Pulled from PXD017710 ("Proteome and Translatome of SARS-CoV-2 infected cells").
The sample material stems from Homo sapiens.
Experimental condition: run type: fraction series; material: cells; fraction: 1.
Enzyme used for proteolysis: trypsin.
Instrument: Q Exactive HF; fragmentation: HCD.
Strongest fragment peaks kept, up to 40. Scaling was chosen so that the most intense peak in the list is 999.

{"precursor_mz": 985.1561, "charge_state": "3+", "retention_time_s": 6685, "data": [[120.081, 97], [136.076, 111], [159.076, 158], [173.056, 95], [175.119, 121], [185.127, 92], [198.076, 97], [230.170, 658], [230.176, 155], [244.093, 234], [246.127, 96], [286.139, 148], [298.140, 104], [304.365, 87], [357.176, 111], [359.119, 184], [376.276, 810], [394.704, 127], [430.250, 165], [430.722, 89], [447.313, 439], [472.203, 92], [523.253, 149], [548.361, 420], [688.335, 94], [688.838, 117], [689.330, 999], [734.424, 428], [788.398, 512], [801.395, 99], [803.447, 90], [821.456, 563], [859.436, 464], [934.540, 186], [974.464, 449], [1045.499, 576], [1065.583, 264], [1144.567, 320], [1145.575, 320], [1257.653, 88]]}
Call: (tmt)-AEGSDVAN(deam)AVLDGADC(cam)IMLSGETAK(tmt)
Confidence: 0.99
Mods: a TMT 6/10/11-plex tag on the N-terminus, deamidation on N8, carbamidomethylation on C16 and a TMT 6/10/11-plex tag on K25
Chemical formula: C117[13C]8H207N29[15N]2O46S2
Theoretical neutral mass: 2952.4462 Da
Precursor error: +0.1 ppm
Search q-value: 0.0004
Taxon: Homo sapiens
Residues the ladder does not order: A1-E2, G3-D5, D12-I17, G21-E22
Fragment matches:
y1: 376.276
y2: 447.313
y3: 548.361
y5: 734.424
y6: 821.456
y7: 934.540
y8: 1065.583
b2: 430.250
b5: 689.330
b6: 788.398
b7: 859.436
b8: 974.464
b9: 1045.499
b10: 1144.567
b11: 1257.653
y6-H2O: 803.447
internal-DG: 173.056
internal-DGA: 244.093
internal-DVA: 286.139
internal-VAN(deam)A: 357.176
internal-DGAD: 359.119
cleaved tag: 230.170
b10 iso1: 1145.575